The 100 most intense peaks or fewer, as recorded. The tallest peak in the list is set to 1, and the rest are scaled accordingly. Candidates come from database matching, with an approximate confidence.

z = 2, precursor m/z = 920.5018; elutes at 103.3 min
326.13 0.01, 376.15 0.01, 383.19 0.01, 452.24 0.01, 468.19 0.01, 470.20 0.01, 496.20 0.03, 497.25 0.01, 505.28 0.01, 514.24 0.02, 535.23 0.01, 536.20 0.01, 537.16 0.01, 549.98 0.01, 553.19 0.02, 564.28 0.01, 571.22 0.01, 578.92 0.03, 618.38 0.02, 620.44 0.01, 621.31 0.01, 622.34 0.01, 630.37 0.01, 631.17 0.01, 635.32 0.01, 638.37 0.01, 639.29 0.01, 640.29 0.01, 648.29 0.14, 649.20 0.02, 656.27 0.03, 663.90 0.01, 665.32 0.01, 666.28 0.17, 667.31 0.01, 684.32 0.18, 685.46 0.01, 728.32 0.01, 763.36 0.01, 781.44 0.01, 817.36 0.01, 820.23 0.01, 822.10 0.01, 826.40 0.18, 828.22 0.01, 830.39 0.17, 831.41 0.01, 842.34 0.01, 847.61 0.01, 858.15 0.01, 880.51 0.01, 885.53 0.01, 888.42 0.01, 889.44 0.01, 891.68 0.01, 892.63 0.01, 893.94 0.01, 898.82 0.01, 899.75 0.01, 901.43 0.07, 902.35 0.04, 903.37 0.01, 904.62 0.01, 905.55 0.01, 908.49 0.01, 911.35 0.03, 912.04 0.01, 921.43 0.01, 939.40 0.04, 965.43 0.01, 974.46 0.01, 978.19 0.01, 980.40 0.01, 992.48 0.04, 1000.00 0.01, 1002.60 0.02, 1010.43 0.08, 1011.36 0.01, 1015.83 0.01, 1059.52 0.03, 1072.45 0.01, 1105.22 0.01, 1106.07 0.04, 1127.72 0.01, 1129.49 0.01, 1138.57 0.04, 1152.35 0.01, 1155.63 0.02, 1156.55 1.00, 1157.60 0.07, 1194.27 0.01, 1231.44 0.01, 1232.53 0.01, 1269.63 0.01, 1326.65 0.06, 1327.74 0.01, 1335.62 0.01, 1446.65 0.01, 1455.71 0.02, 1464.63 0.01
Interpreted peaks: 830.39: y5 | 901.43: y6 +A | 1002.60: y7 +T | 1059.52: y8 +G | 1156.55: y9 +P | 578.92: y9²⁺ | 1326.65: y11 +GL | 826.40: y14²⁺ +PVE | 684.32: b7 | 939.40: b10 +PGT | 1010.43: b11 +A | 1138.57: y9-H2O | 496.20: b5-H2O | 666.28: b7-H2O | 992.48: b11-H2O | 656.27: a7 | 497.25: b5-H2O+i | 667.31: b7-H2O+i | 685.46: b7+i | 831.41: y5+i | 902.35: y6+i | 1011.36: b11+i | 1157.60: y9+i | 1327.74: y11+i
Likeliest peptide: TSPVEGLPGTAPDLEK(tmt)
Probability: 0.99
Alternatives: -
Modified residues: a TMT 6/10/11-plex tag on K16 | Monoisotopic mass: 1838.9828 Da | Error: +3.4 ppm | Protein match: Plasma membrane calcium-transporting ATPase 2 (ATP2B2, Q01814) | Position in protein: 62-77 | Order not fixed by the main ion series: T1-S2, P3-E5, G6-L7, P12-K16

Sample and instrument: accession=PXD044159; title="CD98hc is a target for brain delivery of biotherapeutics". Organism of origin: Homo sapiens. The peptides result from digestion with trypsin. Tandem mass spectra were obtained on Orbitrap Fusion by means of CID fragmentation. The fragment scans are low resolution (about ±0.5 m/z).